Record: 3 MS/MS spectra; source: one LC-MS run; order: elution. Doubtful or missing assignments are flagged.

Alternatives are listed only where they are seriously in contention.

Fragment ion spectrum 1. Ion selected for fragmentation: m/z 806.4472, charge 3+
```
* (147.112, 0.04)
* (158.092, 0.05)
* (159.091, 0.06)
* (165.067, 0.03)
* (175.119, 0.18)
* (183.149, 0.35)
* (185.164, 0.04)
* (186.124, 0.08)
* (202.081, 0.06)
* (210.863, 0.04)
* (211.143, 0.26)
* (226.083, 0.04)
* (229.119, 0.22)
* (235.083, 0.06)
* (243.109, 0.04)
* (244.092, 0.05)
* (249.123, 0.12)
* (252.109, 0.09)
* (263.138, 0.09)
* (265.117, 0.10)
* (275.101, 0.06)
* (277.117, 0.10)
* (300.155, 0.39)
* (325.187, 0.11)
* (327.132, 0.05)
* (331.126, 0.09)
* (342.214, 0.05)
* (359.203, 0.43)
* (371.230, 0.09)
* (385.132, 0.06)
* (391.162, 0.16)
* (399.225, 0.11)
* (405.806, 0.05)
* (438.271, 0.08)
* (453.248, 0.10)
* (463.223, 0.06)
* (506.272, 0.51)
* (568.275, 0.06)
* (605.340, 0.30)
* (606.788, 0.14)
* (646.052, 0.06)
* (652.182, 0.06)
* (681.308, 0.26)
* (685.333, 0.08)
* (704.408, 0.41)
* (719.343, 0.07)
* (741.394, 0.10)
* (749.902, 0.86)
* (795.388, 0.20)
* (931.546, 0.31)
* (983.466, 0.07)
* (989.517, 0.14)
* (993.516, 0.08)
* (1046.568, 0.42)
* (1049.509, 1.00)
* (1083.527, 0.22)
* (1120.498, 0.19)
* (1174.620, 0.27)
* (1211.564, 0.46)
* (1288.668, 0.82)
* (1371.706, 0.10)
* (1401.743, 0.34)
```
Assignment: no confident match
Several fragments fit a peptide of similar m/z: IPINQDNIVVFPSR, charge 2, m/z 806.45; its peaks: y1 175.119, b2 211.143, y3 359.203, b4 438.271, y4 506.272, y5 605.340, y6 704.408, y9 1046.568, y10 1174.620, y11 1288.668, y12 1401.743

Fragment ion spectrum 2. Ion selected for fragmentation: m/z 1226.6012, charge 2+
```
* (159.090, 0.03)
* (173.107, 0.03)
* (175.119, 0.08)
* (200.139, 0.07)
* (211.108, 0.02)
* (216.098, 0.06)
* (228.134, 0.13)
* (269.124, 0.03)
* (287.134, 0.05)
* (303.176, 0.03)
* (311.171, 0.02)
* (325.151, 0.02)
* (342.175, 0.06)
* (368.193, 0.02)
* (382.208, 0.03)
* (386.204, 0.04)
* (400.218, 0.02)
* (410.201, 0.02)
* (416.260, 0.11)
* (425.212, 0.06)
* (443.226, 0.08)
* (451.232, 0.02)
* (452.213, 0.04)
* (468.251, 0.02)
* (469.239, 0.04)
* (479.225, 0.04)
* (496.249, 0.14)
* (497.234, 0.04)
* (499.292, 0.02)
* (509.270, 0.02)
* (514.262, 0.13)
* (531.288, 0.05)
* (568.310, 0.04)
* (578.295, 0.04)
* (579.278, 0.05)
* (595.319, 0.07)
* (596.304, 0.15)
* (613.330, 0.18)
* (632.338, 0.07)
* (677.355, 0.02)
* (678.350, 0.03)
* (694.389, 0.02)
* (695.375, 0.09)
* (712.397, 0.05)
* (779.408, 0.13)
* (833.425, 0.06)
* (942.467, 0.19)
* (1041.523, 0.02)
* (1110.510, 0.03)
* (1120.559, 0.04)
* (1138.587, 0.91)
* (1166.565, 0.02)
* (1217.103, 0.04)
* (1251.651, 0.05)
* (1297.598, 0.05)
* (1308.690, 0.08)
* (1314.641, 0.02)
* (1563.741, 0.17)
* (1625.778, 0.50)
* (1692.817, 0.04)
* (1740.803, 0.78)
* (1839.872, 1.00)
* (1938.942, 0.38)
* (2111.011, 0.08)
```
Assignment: no confident match

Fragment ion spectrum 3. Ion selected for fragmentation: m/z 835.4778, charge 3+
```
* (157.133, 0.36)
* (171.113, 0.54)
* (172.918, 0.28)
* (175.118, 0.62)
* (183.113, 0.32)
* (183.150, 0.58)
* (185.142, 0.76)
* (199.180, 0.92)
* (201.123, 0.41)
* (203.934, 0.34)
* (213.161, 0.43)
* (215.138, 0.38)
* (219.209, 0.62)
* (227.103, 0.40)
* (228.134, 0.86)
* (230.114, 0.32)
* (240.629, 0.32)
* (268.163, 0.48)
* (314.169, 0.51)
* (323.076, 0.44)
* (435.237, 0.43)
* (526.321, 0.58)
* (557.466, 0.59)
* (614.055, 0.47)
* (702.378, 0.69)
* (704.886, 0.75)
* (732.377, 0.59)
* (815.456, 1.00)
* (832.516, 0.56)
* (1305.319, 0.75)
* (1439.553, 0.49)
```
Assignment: unassigned

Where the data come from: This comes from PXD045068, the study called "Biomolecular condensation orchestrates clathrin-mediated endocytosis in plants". The specimen is from Arabidopsis thaliana. The study asks how the disordered TPLATE complex subunits AtEH1 and AtEH2 drive biomolecular condensation during clathrin-mediated endocytosis in plants. Proximity labelling with AtEH1 fused to TurboID in Arabidopsis cell suspension cultures identified proximal proteins, compared against a large set of TurboID experiments with unrelated baits. Sample details: strain: PSB-D; material: cell suspension culture. For digestion, trypsin was used. The instrument used was Q Exactive.